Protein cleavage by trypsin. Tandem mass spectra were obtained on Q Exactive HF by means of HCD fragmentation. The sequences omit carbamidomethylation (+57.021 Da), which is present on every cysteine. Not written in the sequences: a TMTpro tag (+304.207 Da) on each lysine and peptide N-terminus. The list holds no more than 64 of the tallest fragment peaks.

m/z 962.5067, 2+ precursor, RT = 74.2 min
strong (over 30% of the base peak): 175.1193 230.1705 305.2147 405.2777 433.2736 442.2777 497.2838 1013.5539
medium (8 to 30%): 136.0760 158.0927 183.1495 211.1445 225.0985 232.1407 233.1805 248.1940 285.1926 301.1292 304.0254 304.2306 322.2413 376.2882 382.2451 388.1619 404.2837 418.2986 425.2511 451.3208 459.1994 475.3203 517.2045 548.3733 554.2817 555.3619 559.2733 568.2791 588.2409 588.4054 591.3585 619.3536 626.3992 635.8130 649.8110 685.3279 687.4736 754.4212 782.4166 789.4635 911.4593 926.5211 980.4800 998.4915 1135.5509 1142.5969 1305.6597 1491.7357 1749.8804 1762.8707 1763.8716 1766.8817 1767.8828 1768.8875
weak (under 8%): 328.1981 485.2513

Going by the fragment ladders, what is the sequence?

Charge 2+ and m/z 962.5067 put the neutral mass of the precursor at 1922.999 Da.

Start at 19.018 (water plus a proton) and follow the y series from the C-terminus:
y1 175.1193: +156.1015 = R
y2 232.1407: +57.0214 = G
y4 442.2777: +210.1370 = a gap that may be L/I + P (this step gives no order)
y5 555.3619: +113.0842 = L/I
y6 626.3992: +71.0373 = A
y7 789.4635: +163.0643 = Y
y8 926.5211: +137.0576 = H
y9 1013.5539: +87.0328 = S
y10 1142.5969: +129.0430 = E
y11 1305.6597: +163.0628 = Y
y12 1491.7357: +186.0760 = W
What is left from the last y ion to MH+: 432.27 = Q with the terminal +304.21

The b ions, taken from the N-terminus, build up from a proton (1.007):
b1 433.2736: +432.2663 = Q with the terminal +304.21
b2 619.3536: +186.0800 = W
b3 782.4166: +163.0630 = Y
b4 911.4593: +129.0427 = E
b5 998.4915: +87.0322 = S
b6 1135.5509: +137.0594 = H
b? 1749.8804: +614.3295 = a stretch that the mass alone does not identify
Delta mass, final b ion to full peptide (MH+ minus water): 156.12 = R

Result: QWYESHYAL[210.1370]GR, incomplete where a mass is shown. L is written for L/I.

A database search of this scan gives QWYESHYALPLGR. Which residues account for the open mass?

210.1370 = PL (calculated 210.137)
Whole peptide: calculated 1922.996 Da, measured 1922.999.

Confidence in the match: 99%
Explained peaks: y1+ (175.1193), y2+ (232.1407), y4+ (442.2777), y5+ (555.3619), y6+ (626.3992), y7+ (789.4635), y8+ (926.5211), y9+ (1013.5539), y10+ (1142.5969), y11+ (1305.6597), y12+ (1491.7357), b1+ (433.2736), b2+ (619.3536), b3+ (782.4166), b4+ (911.4593), b5+ (998.4915), b6+ (1135.5509), b6++ (568.2791), b7++ (649.8110), b8++ (685.3279), b12+ (1749.8804), y1-NH3+ (158.0927), y3-NH3+ (328.1981), y4-NH3+ (425.2511), b5-H2O+ (980.4800), b6-H2O++ (559.2733), a1+ (405.2777), a2+ (591.3585), a3+ (754.4212), int. LP-CO (183.1495), int. LP (211.1445), int. SH (225.0985), int. HY (301.1292), int. SHY (388.1619), int. SHYA (459.1994), int. HYAL (485.2513), int. YESH (517.2045), imm. Y (136.0760), cleaved tag (305.2147)